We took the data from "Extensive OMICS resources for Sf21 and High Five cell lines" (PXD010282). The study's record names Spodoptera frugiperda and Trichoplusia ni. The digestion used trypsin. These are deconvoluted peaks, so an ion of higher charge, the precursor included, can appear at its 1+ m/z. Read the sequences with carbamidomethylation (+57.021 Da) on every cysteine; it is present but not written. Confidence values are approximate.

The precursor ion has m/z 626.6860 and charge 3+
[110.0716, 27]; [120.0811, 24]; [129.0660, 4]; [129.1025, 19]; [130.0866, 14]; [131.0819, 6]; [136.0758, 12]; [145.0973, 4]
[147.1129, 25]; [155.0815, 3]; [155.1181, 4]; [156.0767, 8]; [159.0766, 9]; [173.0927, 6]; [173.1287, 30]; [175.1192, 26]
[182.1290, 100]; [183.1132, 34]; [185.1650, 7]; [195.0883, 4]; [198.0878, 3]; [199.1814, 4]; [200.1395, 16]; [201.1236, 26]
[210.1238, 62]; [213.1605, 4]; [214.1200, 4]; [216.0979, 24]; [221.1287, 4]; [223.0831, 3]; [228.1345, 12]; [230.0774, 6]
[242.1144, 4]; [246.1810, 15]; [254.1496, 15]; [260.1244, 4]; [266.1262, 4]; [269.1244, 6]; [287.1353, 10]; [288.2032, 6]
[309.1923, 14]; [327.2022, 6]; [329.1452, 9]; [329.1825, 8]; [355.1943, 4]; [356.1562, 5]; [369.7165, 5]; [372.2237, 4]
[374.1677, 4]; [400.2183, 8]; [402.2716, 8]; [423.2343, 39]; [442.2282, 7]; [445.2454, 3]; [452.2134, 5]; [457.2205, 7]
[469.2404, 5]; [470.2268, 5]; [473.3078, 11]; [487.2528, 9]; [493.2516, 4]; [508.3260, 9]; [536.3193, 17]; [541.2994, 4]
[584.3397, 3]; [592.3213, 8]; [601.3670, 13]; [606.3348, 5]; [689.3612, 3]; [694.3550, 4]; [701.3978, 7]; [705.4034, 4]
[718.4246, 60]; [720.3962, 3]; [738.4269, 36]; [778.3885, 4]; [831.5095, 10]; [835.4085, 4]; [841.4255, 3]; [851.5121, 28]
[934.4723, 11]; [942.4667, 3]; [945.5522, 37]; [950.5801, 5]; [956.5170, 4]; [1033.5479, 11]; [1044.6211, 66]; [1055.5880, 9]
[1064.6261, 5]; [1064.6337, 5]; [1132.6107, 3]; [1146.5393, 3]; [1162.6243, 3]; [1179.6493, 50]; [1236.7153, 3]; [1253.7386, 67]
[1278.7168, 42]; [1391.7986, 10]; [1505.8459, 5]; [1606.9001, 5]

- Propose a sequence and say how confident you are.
  ISATNLVDNVIHQAGVVK
Conf.: confident

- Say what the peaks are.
  immonium H (110.0716), y1-H2O (129.1025), y1-NH3 (130.0866), y1 (147.1129), y3^2 (173.1287), b2-H2O (183.1132), b2 (201.1236), internal AGV (228.1345), internal SAT-H2O (242.1144), y2 (246.1810), b3-H2O (254.1496), internal SAT (260.1244), internal ATN-H2O (269.1244), internal ATN (287.1353), internal NLV (327.2022), internal VDN (329.1452), internal TNL (329.1825), b4-H2O (355.1943), y7^2 (369.7165), internal SATN (374.1677), internal ATNL (400.2183), y4 (402.2716), internal NLVD (442.2282), b5-H2O (469.2404), b5-NH3 (470.2268), y5 (473.3078), b5 (487.2528), y6-NH3 (584.3397), y6 (601.3670), y7 (738.4269), y8 (851.5121), y9 (950.5801), y10 (1064.6261), y11-NH3 (1162.6243), y11 (1179.6493), y12 (1278.7168), y13 (1391.7986), y14 (1505.8459), y15 (1606.9001)

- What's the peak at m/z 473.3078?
  The ion at m/z 473.3078 is y5, corresponding to the last 5 residues (AGVVK), charge 1+.

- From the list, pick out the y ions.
  y1, y2, y3, y4, y5, y6, y7, y8, y9, y10, y11, y12, y13, y14 and y15.

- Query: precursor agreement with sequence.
  The calculated m/z equals 626.6863; accordingly, the error equals -0.5 ppm.

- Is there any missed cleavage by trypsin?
  Zero missed sites.